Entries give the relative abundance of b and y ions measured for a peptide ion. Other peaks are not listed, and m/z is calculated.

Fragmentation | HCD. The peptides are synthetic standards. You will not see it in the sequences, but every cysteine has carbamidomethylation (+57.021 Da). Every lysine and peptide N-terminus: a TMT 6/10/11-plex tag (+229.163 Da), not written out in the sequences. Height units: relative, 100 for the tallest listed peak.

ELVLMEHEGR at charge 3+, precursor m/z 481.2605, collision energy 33
175.119=8 y1
232.140=20 y2
249.625=35 y4^2+
314.146=6 y5^2+
359.213=15 b1
361.183=29 y3
379.666=15 y6^2+
436.208=8 y7^2+
472.297=56 b2
498.242=55 y4
541.299=5 b7^2+
542.284=2 y9^2+
571.365=100 b3
605.821=2 b8^2+
627.284=50 y5
684.449=68 b4
758.325=40 y6
815.490=13 b5
871.409=11 y7
944.532=12 b6

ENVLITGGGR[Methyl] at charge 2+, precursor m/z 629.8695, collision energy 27
189.135=47 y1
303.178=10 y3
359.213=100 b1
360.199=24 y4
461.247=52 y5
473.256=45 b2
572.324=87 b3
574.331=49 y6
685.408=63 b4
687.415=65 y7
786.483=28 y8
798.492=79 b5
899.540=20 b6
900.526=72 y9
1013.583=12 b8
1070.604=38 b9

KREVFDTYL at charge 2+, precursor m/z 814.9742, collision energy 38
295.165=4 y2
486.324=4 b4^2+
559.858=7 b5^2+
587.428=2 b1
617.371=100 b6^2+
667.895=9 b7^2+
749.427=11 b8^2+
1233.736=3 b6

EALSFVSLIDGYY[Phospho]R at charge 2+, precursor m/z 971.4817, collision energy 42
175.119=32 y1
359.213=52 b1
418.149=6 y2
430.250=48 b2
543.334=25 b3
630.366=36 b4
638.233=100 y4
753.260=4 y5
777.434=23 b5
866.344=4 y6
876.503=14 b6
963.535=11 b7
1066.460=4 y8
1312.597=2 y10
1399.629=3 y11